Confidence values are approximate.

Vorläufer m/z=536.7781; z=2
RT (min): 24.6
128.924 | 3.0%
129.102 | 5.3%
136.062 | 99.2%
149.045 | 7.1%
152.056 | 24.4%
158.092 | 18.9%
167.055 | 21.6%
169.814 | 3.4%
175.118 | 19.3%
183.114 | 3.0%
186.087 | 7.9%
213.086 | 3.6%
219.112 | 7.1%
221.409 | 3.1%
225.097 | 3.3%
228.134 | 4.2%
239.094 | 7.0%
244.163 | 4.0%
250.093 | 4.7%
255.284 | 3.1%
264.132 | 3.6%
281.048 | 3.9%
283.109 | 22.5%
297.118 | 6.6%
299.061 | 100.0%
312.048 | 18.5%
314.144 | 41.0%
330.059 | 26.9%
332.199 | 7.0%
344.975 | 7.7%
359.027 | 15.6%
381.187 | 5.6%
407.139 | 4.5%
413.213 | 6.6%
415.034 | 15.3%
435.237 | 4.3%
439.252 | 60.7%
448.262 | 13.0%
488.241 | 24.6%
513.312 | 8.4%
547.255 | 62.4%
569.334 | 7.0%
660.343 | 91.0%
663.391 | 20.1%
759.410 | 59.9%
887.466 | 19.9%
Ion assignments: y1 (175.118) | y6 (759.410) | y7 (887.466) | b2 (186.087) | b3 (314.144) | b3-NH3 (297.118) | a2 (158.092)
Putative peptide: GQQEREVAR, very likely
Modifications: none; Elemental formula: C42H73N17O16; Mass error: -0.4 ppm; Share of listed intensity explained: 19%; Backbone bonds with an ion: 3 of 8; Protein match: Nuclear mitotic apparatus protein 1 (NUMA1, Q14980); Location: 1000-1008

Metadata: Taxonomy: Homo sapiens. Recorded for this sample: material: cancer cell line. Digestion was done with trypsin. MS/MS acquired on Q Exactive Plus.